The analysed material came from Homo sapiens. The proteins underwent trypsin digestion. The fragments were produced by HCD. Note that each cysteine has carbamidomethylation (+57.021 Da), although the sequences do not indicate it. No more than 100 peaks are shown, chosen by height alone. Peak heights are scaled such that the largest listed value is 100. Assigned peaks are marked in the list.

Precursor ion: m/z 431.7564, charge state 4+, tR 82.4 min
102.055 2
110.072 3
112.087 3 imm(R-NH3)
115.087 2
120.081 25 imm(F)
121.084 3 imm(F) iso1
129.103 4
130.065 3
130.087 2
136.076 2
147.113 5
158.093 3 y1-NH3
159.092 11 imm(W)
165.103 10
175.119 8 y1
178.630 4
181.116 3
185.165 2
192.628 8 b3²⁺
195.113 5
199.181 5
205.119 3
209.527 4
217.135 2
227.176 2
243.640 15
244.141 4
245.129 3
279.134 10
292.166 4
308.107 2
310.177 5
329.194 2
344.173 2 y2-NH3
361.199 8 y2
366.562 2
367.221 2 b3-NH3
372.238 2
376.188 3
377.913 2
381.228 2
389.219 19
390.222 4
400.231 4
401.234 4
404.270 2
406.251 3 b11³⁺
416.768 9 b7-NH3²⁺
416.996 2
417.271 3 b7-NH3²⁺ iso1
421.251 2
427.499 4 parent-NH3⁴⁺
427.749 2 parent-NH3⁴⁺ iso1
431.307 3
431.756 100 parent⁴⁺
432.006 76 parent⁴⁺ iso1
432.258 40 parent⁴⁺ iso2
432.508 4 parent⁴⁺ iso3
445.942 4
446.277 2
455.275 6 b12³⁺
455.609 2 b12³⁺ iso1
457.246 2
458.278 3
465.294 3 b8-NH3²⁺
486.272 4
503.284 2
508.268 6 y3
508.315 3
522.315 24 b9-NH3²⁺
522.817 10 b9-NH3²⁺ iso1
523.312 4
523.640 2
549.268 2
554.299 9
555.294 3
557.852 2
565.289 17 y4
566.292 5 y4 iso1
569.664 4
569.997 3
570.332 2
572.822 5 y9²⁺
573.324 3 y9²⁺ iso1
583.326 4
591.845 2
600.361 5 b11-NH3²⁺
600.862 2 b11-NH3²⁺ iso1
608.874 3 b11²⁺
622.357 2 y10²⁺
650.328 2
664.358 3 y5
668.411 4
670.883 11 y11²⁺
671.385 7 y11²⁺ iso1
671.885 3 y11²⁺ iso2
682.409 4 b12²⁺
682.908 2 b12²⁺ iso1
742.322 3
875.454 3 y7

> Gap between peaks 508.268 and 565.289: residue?
It works out to 57.021, which fits glycine (G) (residue mass 57.021).

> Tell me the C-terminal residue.
Arginine (R).

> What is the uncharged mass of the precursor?
Result 1722.996 Da; calc: (m/z − 1.00728) × 4.

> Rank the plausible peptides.
ARRPVIRPNVGFWR [secure, 99%]

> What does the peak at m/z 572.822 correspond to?
The ion y9²⁺ gives the peak at m/z 572.822; it corresponds to the last 9 residues (IRPNVGFWR), charge 2+.

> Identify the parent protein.
Dual specificity protein phosphatase 14 (DUSP14, O95147), residues 143 to 156.

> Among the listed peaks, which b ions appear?
b3, b11 and b12.

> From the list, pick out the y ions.
y1, y2, y3, y4, y5, y7, y9, y10 and y11.